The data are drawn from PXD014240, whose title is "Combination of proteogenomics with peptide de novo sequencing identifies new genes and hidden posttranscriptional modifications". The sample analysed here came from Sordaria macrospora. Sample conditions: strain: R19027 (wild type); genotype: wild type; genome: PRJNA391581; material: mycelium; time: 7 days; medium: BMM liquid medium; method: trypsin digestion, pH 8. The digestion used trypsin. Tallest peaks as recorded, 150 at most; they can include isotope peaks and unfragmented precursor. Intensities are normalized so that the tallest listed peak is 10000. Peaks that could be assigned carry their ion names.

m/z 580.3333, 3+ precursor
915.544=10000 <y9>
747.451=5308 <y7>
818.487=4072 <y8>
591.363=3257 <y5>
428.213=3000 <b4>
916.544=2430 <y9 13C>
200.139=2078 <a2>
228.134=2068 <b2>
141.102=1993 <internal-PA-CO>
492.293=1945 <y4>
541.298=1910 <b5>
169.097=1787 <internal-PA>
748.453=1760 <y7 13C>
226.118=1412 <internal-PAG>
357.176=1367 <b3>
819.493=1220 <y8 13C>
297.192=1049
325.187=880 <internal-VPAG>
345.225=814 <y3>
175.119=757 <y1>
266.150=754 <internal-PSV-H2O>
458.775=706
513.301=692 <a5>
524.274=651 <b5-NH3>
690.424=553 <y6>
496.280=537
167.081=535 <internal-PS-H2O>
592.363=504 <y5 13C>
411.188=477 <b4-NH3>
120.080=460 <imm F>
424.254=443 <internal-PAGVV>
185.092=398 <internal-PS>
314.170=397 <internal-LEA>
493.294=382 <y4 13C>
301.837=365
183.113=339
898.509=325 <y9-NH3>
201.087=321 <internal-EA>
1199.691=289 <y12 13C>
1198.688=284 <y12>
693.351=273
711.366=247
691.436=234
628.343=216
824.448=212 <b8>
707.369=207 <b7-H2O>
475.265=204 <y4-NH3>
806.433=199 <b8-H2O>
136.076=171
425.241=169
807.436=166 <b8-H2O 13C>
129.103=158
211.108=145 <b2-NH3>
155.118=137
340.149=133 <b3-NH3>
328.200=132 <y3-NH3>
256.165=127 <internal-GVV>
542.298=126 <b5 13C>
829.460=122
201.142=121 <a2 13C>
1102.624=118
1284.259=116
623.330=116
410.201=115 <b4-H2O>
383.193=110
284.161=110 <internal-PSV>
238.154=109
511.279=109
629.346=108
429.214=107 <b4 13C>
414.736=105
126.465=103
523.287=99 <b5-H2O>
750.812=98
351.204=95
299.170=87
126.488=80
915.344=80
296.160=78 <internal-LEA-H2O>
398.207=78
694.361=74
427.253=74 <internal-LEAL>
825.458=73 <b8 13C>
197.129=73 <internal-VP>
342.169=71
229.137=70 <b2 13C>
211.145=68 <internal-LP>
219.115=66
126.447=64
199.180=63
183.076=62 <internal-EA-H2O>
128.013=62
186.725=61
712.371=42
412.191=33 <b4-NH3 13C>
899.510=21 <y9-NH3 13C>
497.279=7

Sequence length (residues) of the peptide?
Number of residues: 17.

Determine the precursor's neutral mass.
Evaluating 3 × (m/z − 1.00728) gives 1737.978 Da.

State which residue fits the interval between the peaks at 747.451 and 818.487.
Gap of 71.036 observed, consistent with residue mass 71.037 for alanine (A).

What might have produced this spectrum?
NLEALPSVPAGVVFGIR
Posterior probability: 99%
Other possibilities: nothing close

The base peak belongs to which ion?
That peak, m/z 915.544, is y9: the last 9 residues (PAGVVFGIR), charge 1+.

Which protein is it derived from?
Ribosome assembly protein 1 (SMACR_00094, A0A8S8ZSA5), residues 563 to 579.

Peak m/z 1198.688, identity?
m/z 1198.688: y12, the last 12 residues (PSVPAGVVFGIR), charge 1+.